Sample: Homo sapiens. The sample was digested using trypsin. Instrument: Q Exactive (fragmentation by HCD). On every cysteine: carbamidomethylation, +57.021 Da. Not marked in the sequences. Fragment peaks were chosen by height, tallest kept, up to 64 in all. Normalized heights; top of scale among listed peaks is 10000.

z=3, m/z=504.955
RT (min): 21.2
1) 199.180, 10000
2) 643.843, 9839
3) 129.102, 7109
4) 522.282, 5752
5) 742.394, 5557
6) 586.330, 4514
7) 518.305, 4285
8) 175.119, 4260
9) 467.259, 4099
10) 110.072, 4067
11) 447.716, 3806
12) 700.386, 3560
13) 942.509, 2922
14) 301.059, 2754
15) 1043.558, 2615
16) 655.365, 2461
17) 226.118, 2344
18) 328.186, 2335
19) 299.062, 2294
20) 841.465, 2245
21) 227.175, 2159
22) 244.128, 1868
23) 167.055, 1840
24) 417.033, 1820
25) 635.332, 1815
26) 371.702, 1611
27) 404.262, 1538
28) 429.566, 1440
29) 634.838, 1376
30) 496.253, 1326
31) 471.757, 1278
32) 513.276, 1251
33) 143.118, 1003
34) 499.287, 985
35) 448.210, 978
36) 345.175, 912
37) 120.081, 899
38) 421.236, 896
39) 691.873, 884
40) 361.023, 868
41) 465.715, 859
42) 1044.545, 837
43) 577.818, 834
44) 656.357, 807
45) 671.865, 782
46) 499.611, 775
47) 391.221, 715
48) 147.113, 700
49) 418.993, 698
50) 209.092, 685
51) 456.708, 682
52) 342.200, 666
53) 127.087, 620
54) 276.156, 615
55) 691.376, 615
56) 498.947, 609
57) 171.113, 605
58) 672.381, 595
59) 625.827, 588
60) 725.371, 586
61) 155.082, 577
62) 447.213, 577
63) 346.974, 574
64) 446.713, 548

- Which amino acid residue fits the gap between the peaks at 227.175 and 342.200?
  The match is aspartate (D): gap 115.025, residue mass 115.027.

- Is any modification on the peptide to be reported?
  No modification to report.

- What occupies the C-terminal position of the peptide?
  Arginine [R].

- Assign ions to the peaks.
  175.119 = y1, 404.262 = y3, 518.305 = y4, 655.365 = y5, 328.186 = y5 2+, 742.394 = y6, 371.702 = y6 2+, 841.465 = y7, 421.236 = y7 2+, 942.509 = y8, 471.757 = y8 2+, 1043.558 = y9, 522.282 = y9 2+, 586.330 = y10 2+, 391.221 = y10 3+, 643.843 = y11 2+, 429.566 = y11 3+, 700.386 = y12 2+, 467.259 = y12 3+, 227.175 = b2, 342.200 = b3, 725.371 = y6-NH3, 513.276 = y9-H2O 2+, 577.818 = y10-NH3 2+, 634.838 = y11-H2O 2+, 635.332 = y11-NH3 2+, 691.376 = y12-H2O 2+, 691.873 = y12-NH3 2+, 199.180 = a2, 498.947 = prec-H2O 3+, 244.128 = int. DK, 345.175 = int. DKT, 110.072 = imm. H, 499.287 = prec-H2O 3+ isotope

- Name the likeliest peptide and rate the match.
  LLDKTTVSHNTKR (confidence 99%)